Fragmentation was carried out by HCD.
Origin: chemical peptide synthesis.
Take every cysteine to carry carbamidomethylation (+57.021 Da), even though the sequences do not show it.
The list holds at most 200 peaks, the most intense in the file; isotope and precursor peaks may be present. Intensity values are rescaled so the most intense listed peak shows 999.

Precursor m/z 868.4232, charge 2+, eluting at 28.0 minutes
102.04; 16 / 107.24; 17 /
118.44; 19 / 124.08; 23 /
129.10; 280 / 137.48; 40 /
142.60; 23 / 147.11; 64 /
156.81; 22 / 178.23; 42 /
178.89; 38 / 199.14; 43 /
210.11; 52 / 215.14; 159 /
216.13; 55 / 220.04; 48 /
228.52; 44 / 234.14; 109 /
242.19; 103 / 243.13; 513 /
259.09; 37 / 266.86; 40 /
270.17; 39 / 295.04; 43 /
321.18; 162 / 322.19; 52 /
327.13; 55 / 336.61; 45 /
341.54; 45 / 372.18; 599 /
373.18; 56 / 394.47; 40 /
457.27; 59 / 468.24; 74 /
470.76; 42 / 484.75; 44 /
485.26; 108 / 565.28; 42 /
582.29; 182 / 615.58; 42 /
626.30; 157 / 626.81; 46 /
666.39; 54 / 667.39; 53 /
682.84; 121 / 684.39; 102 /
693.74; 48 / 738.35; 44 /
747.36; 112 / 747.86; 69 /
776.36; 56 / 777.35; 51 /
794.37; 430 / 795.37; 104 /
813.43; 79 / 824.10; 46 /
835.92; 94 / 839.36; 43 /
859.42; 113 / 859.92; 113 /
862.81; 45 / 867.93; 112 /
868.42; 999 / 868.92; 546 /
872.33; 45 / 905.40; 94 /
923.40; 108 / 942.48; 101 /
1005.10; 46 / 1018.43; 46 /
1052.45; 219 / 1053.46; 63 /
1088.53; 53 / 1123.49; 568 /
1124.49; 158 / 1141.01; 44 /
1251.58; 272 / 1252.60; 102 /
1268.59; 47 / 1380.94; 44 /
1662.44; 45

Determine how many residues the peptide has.
Its length is 15 residues.

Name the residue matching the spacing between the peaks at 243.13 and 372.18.
gap=129.05; residue=glutamate (E); residue mass=129.04

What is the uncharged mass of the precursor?
Computed: 1734.832 Da. Method: (m/z − 1.00728) × 2.

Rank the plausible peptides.
#1 LEELKAEEPDNFSSK (prob. 99%)

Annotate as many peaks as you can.
129.10 → y1-H2O+
147.11 → y1+
215.14 → a2+
216.13 → y2-H2O+
234.14 → y2+
242.19 → int. LK
243.13 → b2+
259.09 → int. EE
321.18 → y3+
372.18 → b3+
373.18 → b3+ isotope
457.27 → a4+
468.24 → y4+
485.26 → b4+
582.29 → y5+
626.30 → y11++
626.81 → y11++ isotope
666.39 → b6-H2O+
682.84 → y12++
684.39 → b6+
738.35 → y13-H2O++
747.36 → y13++
747.86 → y13++ isotope
776.36 → y7-H2O+
777.35 → y7-NH3+
794.37 → y7+
795.37 → y7+ isotope
813.43 → b7+
859.42 → prec-H2O++
859.92 → prec-H2O++ isotope
868.42 → prec++
868.92 → prec++ isotope
905.40 → y8-H2O+
923.40 → y8+
942.48 → b8+
1052.45 → y9+
1053.46 → y9+ isotope
1123.49 → y10+
1124.49 → y10+ isotope
1251.58 → y11+
1268.59 → b11+

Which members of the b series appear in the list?
b2, b3, b4, b6, b7, b8 and b11.

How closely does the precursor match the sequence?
+0.4 ppm, based on a calculated m/z of 868.4229.